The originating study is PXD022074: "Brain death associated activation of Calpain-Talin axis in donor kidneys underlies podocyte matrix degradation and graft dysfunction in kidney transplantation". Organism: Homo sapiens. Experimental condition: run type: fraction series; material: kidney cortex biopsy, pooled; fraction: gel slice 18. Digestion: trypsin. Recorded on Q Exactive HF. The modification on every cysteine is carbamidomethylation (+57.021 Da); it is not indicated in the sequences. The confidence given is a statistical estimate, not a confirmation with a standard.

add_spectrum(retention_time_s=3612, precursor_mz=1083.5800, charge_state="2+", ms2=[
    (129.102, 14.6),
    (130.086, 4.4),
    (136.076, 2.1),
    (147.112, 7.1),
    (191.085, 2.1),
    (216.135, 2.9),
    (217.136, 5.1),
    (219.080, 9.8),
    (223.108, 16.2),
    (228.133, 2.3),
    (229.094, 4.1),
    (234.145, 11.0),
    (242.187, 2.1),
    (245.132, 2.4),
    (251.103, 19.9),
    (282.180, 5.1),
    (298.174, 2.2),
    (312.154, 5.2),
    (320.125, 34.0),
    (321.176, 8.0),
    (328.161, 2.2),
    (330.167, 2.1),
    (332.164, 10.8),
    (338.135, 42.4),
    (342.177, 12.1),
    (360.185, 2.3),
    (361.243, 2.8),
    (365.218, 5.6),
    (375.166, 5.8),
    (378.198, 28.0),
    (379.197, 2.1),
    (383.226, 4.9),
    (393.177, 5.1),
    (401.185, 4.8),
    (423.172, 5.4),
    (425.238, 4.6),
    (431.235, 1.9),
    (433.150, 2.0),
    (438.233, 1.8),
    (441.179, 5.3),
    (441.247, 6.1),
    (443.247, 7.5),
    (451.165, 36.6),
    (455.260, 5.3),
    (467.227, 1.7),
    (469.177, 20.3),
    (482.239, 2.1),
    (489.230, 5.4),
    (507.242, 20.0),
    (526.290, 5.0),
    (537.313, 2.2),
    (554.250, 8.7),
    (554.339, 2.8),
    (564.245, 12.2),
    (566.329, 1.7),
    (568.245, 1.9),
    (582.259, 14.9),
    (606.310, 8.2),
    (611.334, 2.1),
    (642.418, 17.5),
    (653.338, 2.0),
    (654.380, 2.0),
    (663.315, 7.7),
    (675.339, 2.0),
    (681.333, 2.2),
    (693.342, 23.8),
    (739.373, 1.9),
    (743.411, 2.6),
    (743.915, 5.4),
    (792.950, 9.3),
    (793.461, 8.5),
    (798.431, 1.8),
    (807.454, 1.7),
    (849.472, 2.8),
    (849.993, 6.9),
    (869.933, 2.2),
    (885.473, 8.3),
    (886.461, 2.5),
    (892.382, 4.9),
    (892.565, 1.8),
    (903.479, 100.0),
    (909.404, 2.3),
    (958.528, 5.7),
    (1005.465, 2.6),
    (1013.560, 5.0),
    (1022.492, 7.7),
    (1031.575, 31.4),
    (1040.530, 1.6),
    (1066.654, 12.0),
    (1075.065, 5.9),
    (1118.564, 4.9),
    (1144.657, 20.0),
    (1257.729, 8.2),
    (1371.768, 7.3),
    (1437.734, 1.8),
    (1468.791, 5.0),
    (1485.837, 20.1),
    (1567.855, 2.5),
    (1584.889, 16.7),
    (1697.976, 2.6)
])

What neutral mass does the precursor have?
M = (m/z − 1.00728) × 2 = 2165.145 Da.

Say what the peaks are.
129.102 y1-H2O, 130.086 y1-NH3, 136.076 Y immonium, 147.112 y1, 191.085 int SM-CO, 216.135 y2-H2O, 217.136 int MI-CO, 219.080 int SM, 223.108 a2, 228.133 int NL, 229.094 int NN, 234.145 y2, 242.187 int LK, 245.132 int MI, 251.103 b2, 298.174 int PIS, 320.125 b3-H2O, 321.176 y3, 328.161 int VNN, 332.164 int SMI, 338.135 b3, 342.177 int NNL, 360.185 y4-H2O, 378.198 y4, 431.235 int SMIV, 441.179 a4, 441.247 int IVNN, 451.165 b4-H2O, 455.260 int NNLL, 469.177 b4, 489.230 y5-H2O, 507.242 y5, 526.290 int PISVE, 564.245 b5-H2O, 582.259 b5, 606.310 y6, 663.315 b6-H2O, 675.339 y7-H2O, 681.333 b6, 693.342 y7, 743.411 y14^2, 792.950 y15^2, 885.473 y9-H2O, 886.461 y9-NH3, 892.382 b8-NH3, 903.479 y9, 909.404 b8, 958.528 y18^2, 1005.465 b9-NH3, 1013.560 y10-H2O, 1022.492 b9, 1031.575 y10, 1075.065 parent-NH3^2, 1118.564 b10-NH3, 1144.657 y11, 1257.729 y12, 1371.768 y13, 1468.791 y14-NH3, 1485.837 y14, 1567.855 y15-NH3, 1584.889 y15, 1697.976 y16

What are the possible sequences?
* SYSMIVNNLLKPISVEGSSK 0.99

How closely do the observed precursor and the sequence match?
The deviation from the calculated m/z of 1083.5774 is +2.4 ppm.